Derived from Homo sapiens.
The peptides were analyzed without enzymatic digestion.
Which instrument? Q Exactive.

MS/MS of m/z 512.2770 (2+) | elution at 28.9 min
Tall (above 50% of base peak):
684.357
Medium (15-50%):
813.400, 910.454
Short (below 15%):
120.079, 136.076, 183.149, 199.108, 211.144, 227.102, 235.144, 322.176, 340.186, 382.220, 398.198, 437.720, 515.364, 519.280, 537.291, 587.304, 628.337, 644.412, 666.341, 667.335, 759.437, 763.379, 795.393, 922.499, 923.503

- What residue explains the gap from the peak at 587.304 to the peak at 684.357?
  The step is 97.053; proline (P) has residue mass 97.053 and matches it.

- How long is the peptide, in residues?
  9 amino acid residues.

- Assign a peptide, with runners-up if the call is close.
  LPEPGARHF
Reliability: 99%

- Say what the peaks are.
  - 587.304: y5
- 684.357: y6
- 813.400: y7
- 910.454: y8
- 211.144: b2
- 340.186: b3
- 667.335: y6-NH3
- 795.393: y7-H2O
- 398.198: y7-H2O++
- 322.176: b3-H2O
- 183.149: a2
- 199.108: int. PE-CO
- 227.102: int. PE
- 382.220: int. PGAR
- 519.280: int. PGARH
- 120.079: imm(F)

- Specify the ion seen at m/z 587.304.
  The ion observed at m/z 587.304 is y5. It represents the last 5 residues (GARHF), charge 1+.

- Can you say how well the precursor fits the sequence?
  Using the theoretical m/z of 512.2722, one obtains an error of +9.5 ppm.

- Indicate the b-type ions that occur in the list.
  b2 and b3.

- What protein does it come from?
  Kelch-like protein 26 (KLHL26, Q53HC5), residues 333 to 341.